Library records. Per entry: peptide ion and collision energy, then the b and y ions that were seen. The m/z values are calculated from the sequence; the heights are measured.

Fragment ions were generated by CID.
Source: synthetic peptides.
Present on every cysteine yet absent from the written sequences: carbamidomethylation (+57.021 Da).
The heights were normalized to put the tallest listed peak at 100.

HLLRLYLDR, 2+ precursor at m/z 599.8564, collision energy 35
175.119 <16> "y1"
251.150 <12> "b2"
290.146 <1> "y2"
317.213 <1> "b5²⁺"
340.192 <1> "y5²⁺"
364.234 <1> "b3"
403.230 <2> "y3"
418.243 <1> "y6²⁺"
455.287 <2> "b7²⁺"
474.785 <5> "y7²⁺"
512.801 <6> "b8²⁺"
520.335 <6> "b4"
531.327 <4> "y8²⁺"
566.293 <6> "y4"
633.419 <2> "b5"
679.377 <9> "y5"
796.483 <5> "b6"
835.478 <1> "y6"
909.567 <4> "b7"
948.562 <1> "y7"
1024.594 <100> "b8"
1061.647 <1> "y8"

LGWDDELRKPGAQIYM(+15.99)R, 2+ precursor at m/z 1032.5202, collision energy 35
322.154 <1> "y2"
357.192 <1> "b3"
472.219 <3> "b4"
476.239 <1> "y8²⁺"
485.218 <2> "y3"
493.241 <1> "b8²⁺"
540.287 <2> "y9²⁺"
557.288 <1> "b9²⁺"
587.246 <3> "b5"
598.302 <1> "y4"
605.814 <1> "b10²⁺"
618.338 <2> "y10²⁺"
634.325 <2> "b11²⁺"
674.880 <28> "y11²⁺"
716.289 <3> "b6"
726.360 <1> "y5"
739.401 <73> "y12²⁺"
790.415 <7> "b14²⁺"
796.914 <100> "y13²⁺"
797.397 <100> "y6"
829.373 <3> "b7"
854.419 <8> "y7"
854.428 <8> "y14²⁺"
871.947 <4> "b15²⁺"
945.464 <7> "b16²⁺"
947.467 <13> "y15²⁺"
951.472 <31> "y8"
975.978 <8> "y16²⁺"
985.474 <29> "b8"
1079.567 <18> "y9"
1113.569 <27> "b9"
1210.621 <1> "b10"
1235.668 <1> "y10"
1267.643 <2> "b11"
1338.680 <3> "b12"
1348.752 <2> "y11"
1466.739 <3> "b13"
1477.794 <1> "y12"
1579.823 <5> "b14"
1592.821 <1> "y13"
1707.848 <1> "y14"
1742.886 <3> "b15"
1889.921 <7> "b16"

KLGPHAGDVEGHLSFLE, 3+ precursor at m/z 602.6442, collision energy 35
242.186 <1> "b2"
261.145 <6> "y2"
267.163 <1> "b5²⁺"
299.208 <1> "b3"
302.682 <1> "b6²⁺"
331.193 <1> "b7²⁺"
373.198 <1> "y6²⁺"
388.706 <3> "b8²⁺"
396.261 <1> "b4"
408.213 <2> "y3"
438.240 <6> "b9²⁺"
466.230 <1> "y8²⁺"
495.245 <4> "y4"
515.764 <8> "y9²⁺"
531.272 <1> "b11²⁺"
533.319 <2> "b5"
573.277 <1> "y10²⁺"
608.329 <1> "y5"
637.307 <1> "y12²⁺"
656.344 <7> "b13²⁺"
661.378 <1> "b7"
699.860 <15> "b14²⁺"
745.388 <1> "y6"
754.362 <1> "y14²⁺"
773.394 <85> "b15²⁺"
776.405 <8> "b8"
782.873 <4> "y15²⁺"
802.409 <9> "y7"
829.936 <100> "b16²⁺"
839.415 <7> "y16²⁺"
875.473 <1> "b9"
931.452 <3> "y8"
1004.516 <1> "b10"
1030.520 <1> "y9"
1061.537 <1> "b11"
1145.547 <1> "y10"
1198.596 <1> "b12"
1202.569 <1> "y11"
1273.606 <1> "y12"
1545.781 <1> "b15"

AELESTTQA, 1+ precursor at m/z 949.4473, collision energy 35
314.171 <2> "b3"
319.161 <1> "y3"
420.209 <5> "y4"
443.214 <8> "b4"
507.241 <18> "y5"
530.246 <8> "b5"
631.293 <27> "b6"
636.284 <7> "y6"
732.341 <35> "b7"
749.368 <23> "y7"
860.400 <100> "b8"
878.410 <1> "y8"

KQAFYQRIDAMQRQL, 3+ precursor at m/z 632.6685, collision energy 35
238.137 <1> "b4²⁺"
257.161 <1> "b2"
260.160 <1> "y2"
319.668 <1> "b5²⁺"
328.198 <1> "b3"
338.184 <1> "y5²⁺"
416.262 <1> "y3"
431.216 <1> "y7²⁺"
461.748 <1> "b7²⁺"
475.266 <1> "b4"
518.290 <3> "b8²⁺"
544.320 <5> "y4"
565.809 <2> "y9²⁺"
575.804 <13> "b9²⁺"
611.322 <4> "b10²⁺"
629.838 <1> "y10²⁺"
638.330 <1> "b5"
675.361 <1> "y5"
676.843 <1> "b11²⁺"
711.370 <8> "y11²⁺"
740.872 <1> "b12²⁺"
746.398 <13> "y6"
766.388 <1> "b6"
784.904 <18> "y12²⁺"
818.922 <3> "b13²⁺"
820.422 <74> "y13²⁺"
861.425 <2> "y7"
882.952 <1> "b14²⁺"
884.452 <100> "y14²⁺"
922.489 <1> "b7"
974.509 <1> "y8"
1035.573 <1> "b8"
1130.610 <1> "y9"
1150.600 <1> "b9"
1221.637 <1> "b10"
1352.678 <1> "b11"

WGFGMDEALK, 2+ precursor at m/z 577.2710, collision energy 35
244.108 <31> "b2"
260.197 <5> "y2"
288.155 <4> "y5²⁺"
331.234 <9> "y3"
382.186 <1> "y7²⁺"
391.176 <27> "b3"
448.198 <6> "b4"
455.721 <20> "y8²⁺"
460.277 <18> "y4"
484.231 <1> "y9²⁺"
575.304 <1> "y5"
694.265 <10> "b6"
706.344 <19> "y6"
763.365 <100> "y7"
823.308 <3> "b7"
894.345 <2> "b8"
910.434 <64> "y8"
967.455 <37> "y9"
1007.429 <9> "b9"

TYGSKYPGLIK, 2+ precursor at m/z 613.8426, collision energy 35
260.197 <10> "y2"
264.181 <1> "y5²⁺"
265.118 <15> "b2"
269.137 <1> "b5²⁺"
322.140 <6> "b3"
345.713 <1> "y6²⁺"
373.281 <3> "y3"
399.195 <1> "b7²⁺"
409.172 <10> "b4"
430.302 <4> "y4"
453.276 <4> "y8²⁺"
481.787 <100> "y9²⁺"
484.248 <5> "b9²⁺"
527.355 <53> "y5"
537.267 <9> "b5"
540.790 <2> "b10²⁺"
563.319 <39> "y10²⁺"
690.419 <65> "y6"
700.330 <24> "b6"
797.383 <1> "b7"
818.513 <24> "y7"
854.404 <3> "b8"
905.545 <19> "y8"
962.567 <97> "y9"
967.488 <35> "b9"
1080.572 <34> "b10"
1125.630 <1> "y10"